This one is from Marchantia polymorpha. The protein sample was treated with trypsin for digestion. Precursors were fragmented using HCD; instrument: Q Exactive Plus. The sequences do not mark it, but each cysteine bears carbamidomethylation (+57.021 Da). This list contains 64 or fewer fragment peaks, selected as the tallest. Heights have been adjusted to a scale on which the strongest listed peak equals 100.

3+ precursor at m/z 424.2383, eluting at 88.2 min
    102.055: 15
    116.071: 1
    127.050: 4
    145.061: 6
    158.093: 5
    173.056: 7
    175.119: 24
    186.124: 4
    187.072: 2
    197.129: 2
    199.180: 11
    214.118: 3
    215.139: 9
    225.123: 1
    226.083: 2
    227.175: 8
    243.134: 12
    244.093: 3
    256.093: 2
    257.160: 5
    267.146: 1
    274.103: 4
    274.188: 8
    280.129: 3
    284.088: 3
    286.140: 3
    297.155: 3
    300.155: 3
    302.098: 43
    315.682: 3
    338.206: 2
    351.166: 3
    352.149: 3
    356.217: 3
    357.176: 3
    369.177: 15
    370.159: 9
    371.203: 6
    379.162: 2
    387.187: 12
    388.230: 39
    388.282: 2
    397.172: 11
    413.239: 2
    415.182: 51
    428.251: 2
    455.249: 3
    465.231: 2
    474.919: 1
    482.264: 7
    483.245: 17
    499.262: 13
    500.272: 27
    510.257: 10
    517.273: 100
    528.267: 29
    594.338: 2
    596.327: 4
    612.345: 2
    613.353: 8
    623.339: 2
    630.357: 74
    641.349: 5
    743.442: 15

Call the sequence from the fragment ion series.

Precursor: m/z 424.2383; charge: 3+; neutral mass: 1269.693 Da.

y ladder as read from the C-terminus, with water plus a proton (19.018) as the base:
y1 175.119: +156.101 = R
y2 274.188: +99.069 = V
y3 388.230: +114.042 = N
y4 517.273: +129.043 = E
y5 630.357: +113.084 = L/I
y6 743.442: +113.085 = L/I
The gap from the last y ion to the whole peptide (MH+) is 527.26, which corresponds to an open gap

The b ladder begins at 1.007 (a proton) and is read from the N-terminus:
b2 173.056: +172.049 = a gap, perhaps D + G
b3 302.098: +129.042 = E
b4 415.182: +113.084 = L/I
b5 528.267: +113.085 = L/I
b6 641.349: +113.082 = L/I

Sequence with mass gaps: [172.049]ELLLLENVR. Any L could be I.

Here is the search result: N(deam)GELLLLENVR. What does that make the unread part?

- N(deam)G: calculated 172.048, observed 172.049
The peptide's calculated mass is 1269.693 Da.

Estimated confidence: 99%
What each peak is:
* 175.119 = y1
* 274.188 = y2
* 388.230 = y3
* 517.273 = y4
* 630.357 = y5
* 315.682 = y5²⁺
* 743.442 = y6
* 173.056 = b2
* 302.098 = b3
* 415.182 = b4
* 528.267 = b5
* 641.349 = b6
* 158.093 = y1-NH3
* 257.160 = y2-NH3
* 371.203 = y3-NH3
* 499.262 = y4-H2O
* 612.345 = y5-H2O
* 284.088 = b3-H2O
* 397.172 = b4-H2O
* 510.257 = b5-H2O
* 623.339 = b6-H2O
* 145.061 = a2
* 274.103 = a3
* 387.187 = a4
* 500.272 = a5
* 613.353 = a6
* 186.124 = internal-NV-CO
* 187.072 = internal-GE
* 199.180 = internal-LL-CO
* 214.118 = internal-NV
* 215.139 = internal-EL-CO
* 225.123 = internal-EL-H2O
* 226.083 = internal-EN-H2O
* 227.175 = internal-LL
* 243.134 = internal-EL
* 244.093 = internal-EN
* 300.155 = internal-GEL
* 338.206 = internal-ELL-H2O
* 356.217 = internal-ELL
* 357.176 = internal-LEN
* 413.239 = internal-GELL
* 102.055 = imm. E